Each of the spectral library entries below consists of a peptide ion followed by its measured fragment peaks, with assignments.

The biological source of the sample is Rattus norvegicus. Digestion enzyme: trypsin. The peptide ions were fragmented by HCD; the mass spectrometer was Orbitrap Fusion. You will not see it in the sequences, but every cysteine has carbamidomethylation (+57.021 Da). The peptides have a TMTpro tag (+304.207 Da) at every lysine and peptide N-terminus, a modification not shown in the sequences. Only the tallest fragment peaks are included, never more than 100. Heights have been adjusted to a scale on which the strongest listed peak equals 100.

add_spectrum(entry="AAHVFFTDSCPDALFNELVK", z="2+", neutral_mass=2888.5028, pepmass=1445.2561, mz_array=[120.081,124.978,136.048,138.055,143.723,173.498,173.503,175.119,180.491,204.087,209.103,222.416,230.170,232.176,233.180,237.135,237.961,244.093,261.882,275.175,284.124,285.645,305.214,348.257,364.036,366.193,369.213,376.252,380.167,388.288,391.161,392.247,397.209,419.294,420.241,447.288,450.317,451.320,481.281,482.433,528.466,530.229,550.388,556.352,575.315,580.362,583.344,584.347,654.421,655.421,663.472,682.412,683.416,711.844,720.849,769.355,792.515,802.489,826.887,830.484,862.405,906.558,949.558,972.497,977.553,1053.624,1078.600,1081.640,1082.143,1089.183,1175.618,1193.627,1196.132,1412.693,1449.823,1637.221,1652.771,1710.526], intensity_array=[4.6,2.3,2.7,7.7,2.4,56.1,17.0,3.1,2.9,3.7,3.6,3.2,17.6,3.9,10.5,4.0,3.0,3.3,3.7,3.4,7.6,3.6,23.9,14.2,3.3,5.0,6.3,44.6,3.9,12.6,4.6,5.4,5.4,5.2,9.4,53.0,6.0,92.9,3.5,3.7,4.2,3.9,37.1,33.2,3.4,6.6,4.3,100.0,5.3,23.5,21.6,5.2,65.4,6.2,8.2,3.8,13.1,8.9,6.2,32.7,17.9,15.4,8.1,4.0,12.4,10.7,4.5,4.5,7.0,3.8,4.0,10.5,7.1,4.6,6.8,4.6,5.0,4.3], assignment=["immonium F","","","","","","","","","","internal-AH","","","","","internal-HV","","internal-NE","","","internal-PDA","","cleaved tag","a1","","","","b1","","","internal-FNE","","internal-PDAL","a2","","b2","","y1","","","","","y2","a3","","","","b3","","a4","y3","","b4","b10-H2O^2","b10^2","","y4","a5","b12^2","b5","b13^2","y5","a6","","b6","y6","b7","","","","b8-H2O","b8","","","y10","","b12",""])
Posterior probability: 99%

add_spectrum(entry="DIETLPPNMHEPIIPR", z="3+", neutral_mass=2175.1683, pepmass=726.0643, mz_array=[120.081,136.076,173.499,175.119,183.149,195.113,211.144,212.103,230.170,233.180,239.114,255.098,255.145,267.109,269.107,272.172,281.161,288.203,305.215,309.156,323.225,343.144,348.257,354.166,373.206,374.236,382.212,388.288,398.150,412.201,418.299,419.258,420.242,423.188,431.251,440.196,451.320,480.203,490.331,505.331,508.341,518.326,533.326,548.373,549.261,553.792,564.405,577.256,595.393,602.319,609.245,609.908,631.410,634.373,635.441,642.334,642.384,642.884,649.421,650.845,661.364,662.368,678.303,702.447,706.298,706.425,717.450,717.945,719.389,724.435,735.421,745.406,750.468,762.415,762.468,763.416,804.478,817.475,821.506,823.417,830.494,832.474,848.505,858.490,861.494,876.500,888.511,934.589,992.535,1001.595,1029.519,1033.660,1106.579,1186.606,1203.630,1222.745,1291.768,1295.786,1296.788,1300.683], intensity_array=[5.9,3.6,6.6,11.8,5.6,4.2,7.0,11.6,22.5,4.3,3.5,7.2,22.6,10.0,4.3,29.1,6.3,4.8,18.2,30.5,5.5,4.9,3.5,3.9,10.0,3.6,6.8,4.1,3.8,9.7,8.7,13.0,39.1,4.2,6.9,11.0,30.3,4.3,5.4,5.5,4.5,15.4,26.8,8.5,5.4,3.7,8.0,5.6,100.0,27.5,9.8,3.5,12.2,4.8,15.2,4.9,4.4,4.9,9.2,58.7,3.8,61.7,5.4,7.5,16.2,7.4,3.8,4.3,12.3,27.8,10.9,52.8,6.5,3.8,4.1,80.3,3.7,17.8,8.4,8.9,3.4,6.8,13.1,21.0,31.3,48.6,9.4,8.0,10.3,9.4,4.1,3.7,10.9,4.6,44.1,4.9,3.8,6.5,47.7,39.5], assignment=["","","","y1","internal-LP-CO","internal-PP","internal-LP","internal-PN","","","internal-HE-CO","","y2-NH3","internal-HE","internal-MH","y2","","","cleaved tag","internal-PPN","","internal-PNM","","","","","","","internal-MHE","","","","b1","","y7^2","internal-PPNM","","internal-PNMH","","a2","","","b2","","","y9^2","","internal-PPNMH","y5","y10^2","internal-PNMHE","","","a3","","y11-NH3^2","","","","y11^2","","b3","","","internal-PPNMHE","y6-H2O","","","","y6","a4","b4-H2O","","","","b4","","","","","","","a5","b5-H2O","y7","b5","","","y8","","","","y9","y10-NH3","y10","","","","","y11"])
Posterior probability: 99%

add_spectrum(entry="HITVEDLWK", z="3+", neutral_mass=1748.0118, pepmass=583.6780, mz_array=[120.081,141.102,158.092,159.092,169.133,170.060,173.128,173.500,175.119,183.113,190.097,197.128,201.123,207.643,215.139,221.640,227.066,229.118,230.170,232.177,233.180,245.077,248.194,264.185,276.167,278.182,287.150,296.197,305.161,305.214,305.703,306.693,310.690,314.709,319.701,322.187,323.225,328.706,330.165,342.229,344.145,346.208,355.237,356.227,362.236,364.243,369.235,378.240,388.288,389.251,404.282,406.262,414.278,428.764,429.266,433.756,437.214,441.270,442.273,442.761,445.193,450.316,451.320,491.270,491.351,500.275,502.334,506.325,519.346,527.362,555.357,558.276,564.404,575.351,592.341,612.378,618.414,620.372,633.388,637.399,656.405,691.409,731.497,744.435,750.482,755.473,762.432,846.524,865.509,873.478,884.516,972.545,976.542,994.554,995.558,999.542,1006.568,1007.567,1010.579,1012.587], intensity_array=[5.8,2.6,3.9,27.2,3.2,3.8,14.2,8.8,11.4,2.3,3.4,4.2,17.6,9.4,3.4,17.8,2.9,5.2,10.3,1.6,4.1,6.0,2.9,3.0,2.1,12.5,1.6,2.2,7.9,14.8,3.8,6.6,13.0,1.8,77.8,100.0,1.8,63.2,2.1,2.4,8.9,1.7,14.8,2.3,1.7,4.8,13.9,9.7,5.1,2.1,1.9,9.0,15.9,1.8,2.3,2.7,2.1,3.4,96.4,12.8,5.3,2.0,80.6,7.2,1.8,32.3,2.6,2.2,11.2,6.0,26.4,1.7,1.9,1.8,3.1,3.5,13.2,1.9,4.7,45.6,15.5,5.5,3.9,3.3,7.0,1.9,6.7,25.9,5.9,4.2,2.9,2.3,2.0,3.4,3.9,11.5,7.5,11.4,7.4,14.3], assignment=["","","","immonium W","","","internal-TV-CO","","","internal-TV-H2O","","internal-IT-H2O","internal-TV","","internal-IT","b1^2","internal-ED-H2O","internal-VE","","","","internal-ED","","","","b2^2","","","","cleaved tag","","","y2-NH3^2","","b3-H2O^2","","","b3^2","internal-TVE","","internal-VED","","","","","","b4-H2O^2","b4^2","","","","","a1","","","b5-H2O^2","","","b1","b5^2","internal-TVED","","y1","b6-H2O^2","","b6^2","","","","a2","b2","","","","","","","y2-NH3","","y2","b3","","","","y3","b4","","","y4","","b5","","y5-H2O","y5","y5 iso1","b6","","","",""])
Posterior probability: 99%

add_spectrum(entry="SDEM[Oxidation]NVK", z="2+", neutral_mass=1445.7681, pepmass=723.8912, mz_array=[173.150,173.498,175.119,179.170,207.643,230.170,232.177,233.180,250.201,272.172,276.216,305.215,322.241,332.691,348.256,376.288,387.777,388.288,388.548,389.252,392.247,414.279,442.273,450.316,451.320,458.269,479.278,499.294,506.326,507.274,541.305,543.322,550.315,550.388,559.314,564.404,577.328,608.321,620.366,628.436,636.316,648.874,653.341,656.374,660.694,661.421,664.432,666.892,667.374,675.898,682.885,683.381,691.892,706.384,714.886,716.379,719.354,736.383,747.469,762.355,779.385,783.349,787.392,833.395,846.130,858.501,862.207,876.510,878.456,879.386,897.394,904.471,932.464,940.509,950.471,968.468,991.536,993.480,996.462,1078.570,1150.603,1153.612,1190.654,1195.669,1204.620,1208.628,1209.638,1210.638,1221.640,1222.640,1225.653,1226.654,1227.659,1276.643,1285.639,1286.637,1289.645,1290.652,1291.654,1340.859], intensity_array=[2.0,8.8,3.7,2.2,1.6,19.6,4.9,10.7,1.5,1.9,3.5,20.4,4.7,2.3,1.7,2.6,1.7,3.5,1.5,1.5,6.6,6.3,10.0,1.8,35.8,5.3,3.4,2.8,2.6,23.8,1.7,2.0,2.6,9.8,1.7,1.6,1.7,5.7,1.6,4.0,12.0,12.0,2.5,15.7,1.6,1.6,7.8,2.2,2.2,17.1,3.2,4.9,100.0,17.9,2.2,3.7,3.7,2.1,5.1,1.7,7.1,2.3,1.7,13.7,1.6,1.9,1.6,7.7,1.9,1.7,5.6,4.1,12.7,1.8,2.3,3.5,1.8,1.9,4.7,4.3,2.8,4.1,2.5,3.0,3.7,2.4,2.8,4.4,13.2,22.7,16.3,18.3,24.8,1.9,1.8,7.9,4.1,4.2,6.4,1.7], assignment=["","","","","","","","","","","","cleaved tag","","","","","","","","","b1","","","","y1","","a2","","","b2","","","","y2","","","","a3","","","b3","","","","","","y3","","","","","","prec-CH4SO^2","","prec-H2O^2","","b4-CH4SO","","y4-CH4SO","","","b4","","b5-CH4SO","","","","y5-CH4SO","","b5-H2O","b5","","b6-CH4SO","y5","","a6","y6-CH4SO","","b6","","","","","","","","","","","","","","","","","","","","",""])
Posterior probability: 99%

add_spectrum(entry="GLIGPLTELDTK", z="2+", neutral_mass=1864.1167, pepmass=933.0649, mz_array=[120.081,136.076,169.097,169.134,173.150,173.499,173.503,175.087,175.119,178.167,183.149,197.129,199.108,211.144,213.087,223.156,226.532,230.170,232.177,233.180,235.119,245.077,258.462,268.166,294.181,305.215,312.192,323.225,334.241,343.307,344.561,348.257,350.191,351.203,362.236,376.288,388.288,390.304,404.284,406.262,408.226,409.750,418.299,419.259,419.994,423.225,433.273,447.325,451.320,468.279,474.318,475.320,508.342,512.573,517.368,534.356,548.373,552.368,554.317,559.785,560.409,588.378,588.404,606.378,608.373,610.857,645.426,667.394,687.398,691.448,705.410,719.441,755.312,780.478,786.267,790.515,818.508,827.566,855.562,888.421,909.520,924.056,928.615,946.551,956.610,992.555,1010.568,1057.654,1067.640,1085.651,1117.592,1198.738,1220.706,1259.715,1277.726,1313.761,1390.811,1704.983,1706.994,1709.001], intensity_array=[6.9,4.7,3.1,3.1,3.1,32.5,4.8,2.3,6.2,2.1,3.1,4.0,2.1,3.1,2.3,2.2,2.1,33.1,7.4,12.7,3.4,2.1,2.2,3.2,3.6,29.1,3.7,5.5,2.8,2.3,2.6,12.1,2.4,4.5,56.5,4.4,9.9,3.7,3.5,3.4,2.1,2.4,6.6,2.5,2.1,2.5,3.1,38.3,48.3,2.4,4.9,100.0,3.5,2.0,3.0,2.7,5.7,66.6,2.2,2.1,15.4,4.6,61.5,2.5,3.6,2.2,32.4,19.0,2.5,2.8,2.5,9.5,2.4,19.8,2.5,4.3,10.5,6.1,9.9,2.8,8.8,3.0,2.5,4.8,7.8,2.7,11.1,3.3,3.0,11.6,2.8,8.2,17.0,4.7,24.9,11.7,5.5,10.4,5.0,10.3], assignment=["","","","","","","","","","","internal-PL-CO","","","internal-PL","","","","","","","","","","internal-IGP","internal-PLT-H2O","cleaved tag","internal-PLT","","a1","","","","","","b1","","","","","","","","","","","","","a2","y1","","","b2","","","","y2-H2O","","y2","internal-PLTEL","","a3","","b3","","","y8^2","b4","y3","y10-NH3^2","","","","","y4","","","","a6","b6","","y5","prec-H2O^2","a7","","b7","y6-H2O","y6","a8","b8-H2O","b8","","b9","y8","y9-H2O","y9","b10","y10","","",""])
Posterior probability: 99%

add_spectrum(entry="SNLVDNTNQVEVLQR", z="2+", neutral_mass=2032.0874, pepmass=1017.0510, mz_array=[138.055,156.077,158.092,173.497,173.502,175.119,229.118,230.171,232.177,233.180,242.150,243.109,268.140,269.124,286.151,303.178,305.215,328.187,364.252,374.236,390.304,392.247,399.235,406.263,416.262,418.299,434.257,451.320,454.193,478.295,488.279,498.305,506.290,515.330,534.328,564.331,591.379,619.374,633.352,637.823,644.372,645.834,651.364,660.400,690.447,691.884,695.368,695.869,718.442,736.451,743.441,746.436,764.447,797.892,798.439,821.469,833.469,871.498,908.500,943.945,947.511,968.515,985.541,986.545,1000.031,1008.546,1009.039,1021.580,1049.558,1087.591,1157.611,1162.599,1163.603,1183.608,1200.632,1201.635,1291.664,1299.635,1315.660,1316.662,1367.676,1390.728,1414.728,1415.728,1456.726,1518.766,1528.814,1642.856,1729.897,1801.924,1804.934,1855.933,1858.950,1859.955,1872.957,1873.958,1876.970,1877.970,1878.974,1907.979], intensity_array=[7.7,11.7,5.6,25.4,36.8,55.2,5.8,45.1,8.8,20.7,9.0,6.4,5.5,6.4,17.7,16.1,38.0,8.9,14.9,7.4,6.3,45.0,11.1,13.8,28.8,14.3,7.0,22.4,6.2,9.2,5.5,5.8,67.2,54.2,5.6,11.8,36.4,60.0,7.5,12.6,20.2,16.0,20.1,9.7,11.2,7.4,5.5,5.8,41.6,5.7,15.2,5.5,10.5,7.6,31.2,7.7,49.4,8.0,8.8,8.5,11.1,5.7,9.2,14.9,10.5,20.2,49.3,8.2,7.9,10.4,5.4,6.8,10.5,10.0,74.3,100.0,7.7,8.1,21.8,40.3,7.4,6.3,8.4,25.7,25.3,5.4,18.3,21.9,7.1,9.0,9.9,10.4,5.7,12.9,34.3,50.2,37.7,48.7,67.7,5.8], assignment=["","","y1-NH3","","","y1","","","","","","","","","y2-NH3","y2","cleaved tag","internal-LVD","a1","","","b1","y3-NH3","","y3","","","","","a2","b2-H2O","y4-NH3","b2","y4","","","a3","b3","","","y5","","","","a4","","","","b4","","y6","","","","","","b5","y7","","","b6","y8-NH3","y8","","","prec-NH3^2","","","","","","b8","","y10-NH3","y10","y10 iso1","","","y11","","","","y12","","","b11","","","","","","","","","","","","","",""])
Posterior probability: 99%